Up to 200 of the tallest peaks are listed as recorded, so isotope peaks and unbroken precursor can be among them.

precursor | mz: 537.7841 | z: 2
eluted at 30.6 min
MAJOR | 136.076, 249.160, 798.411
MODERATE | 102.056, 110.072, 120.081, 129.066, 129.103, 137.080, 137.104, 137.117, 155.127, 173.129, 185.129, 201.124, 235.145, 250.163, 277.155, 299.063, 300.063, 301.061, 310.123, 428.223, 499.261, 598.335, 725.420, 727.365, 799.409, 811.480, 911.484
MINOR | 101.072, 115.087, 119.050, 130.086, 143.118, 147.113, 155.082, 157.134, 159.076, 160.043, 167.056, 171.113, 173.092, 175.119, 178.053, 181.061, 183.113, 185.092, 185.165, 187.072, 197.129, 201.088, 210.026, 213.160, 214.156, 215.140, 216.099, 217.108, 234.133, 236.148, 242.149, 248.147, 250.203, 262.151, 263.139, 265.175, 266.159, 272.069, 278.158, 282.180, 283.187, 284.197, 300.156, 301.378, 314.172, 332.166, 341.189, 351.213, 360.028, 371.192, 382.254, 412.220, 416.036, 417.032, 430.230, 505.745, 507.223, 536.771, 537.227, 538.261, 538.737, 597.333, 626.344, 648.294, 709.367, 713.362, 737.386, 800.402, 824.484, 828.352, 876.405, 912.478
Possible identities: {"YLAEVASGEK[Label:13C(6)15N(2)]": 0.99}
Modifications: a heavy SILAC label on K10 | Formula: C41[13C]6H75N9[15N]2O17 | Calculated monoisotopic mass: 1073.5484 Da | Explained intensity: 60% | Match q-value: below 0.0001
Fragment matches: 136.076: immonium Y, 249.160: a2, 798.411: y8, 137.117: y1-H2O, 799.409: y8 isotope, 277.155: b2, 155.127: y1, 598.335: y6, 185.129: int. LA, 428.223: y4, 499.261: y5, 727.365: y7, 102.056: immonium E, 250.163: a2 isotope, 137.080: immonium Y isotope, 911.484: y9, 201.088: int. AE, 266.159: y2-H2O, 216.099: int. ASG, 341.189: y3, 300.156: int. AEV, 157.134: int. LA-CO, 143.118: int. VA-CO, 187.072: int. GE, 278.158: b2 isotope, 173.092: int. AE-CO, 314.172: int. LAE, 171.113: int. VA, 709.367: y7-H2O, 371.192: int. AEVA, 159.076: int. AS

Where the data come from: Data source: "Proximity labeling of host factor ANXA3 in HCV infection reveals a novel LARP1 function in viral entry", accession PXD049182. SILAC-labeled Huh7.5 cells, biotin labeling, streptavidin pull-down of mixed light/heavy lysates, SDS-PAGE and in-gel trypsin digestion; nanoAcquity C18 60 min gradient, Q Exactive DDA top15 HCD. Sample details: organism: Homo sapiens; hepatitis C virus; strain: Huh7.5; material: cell lysate streptavidin pull-down; extract: biotinylated proteins, streptavidin enrichment, in-gel trypsin digest. The digesting enzyme was trypsin. Instrument = Q Exactive; fragmentation = HCD.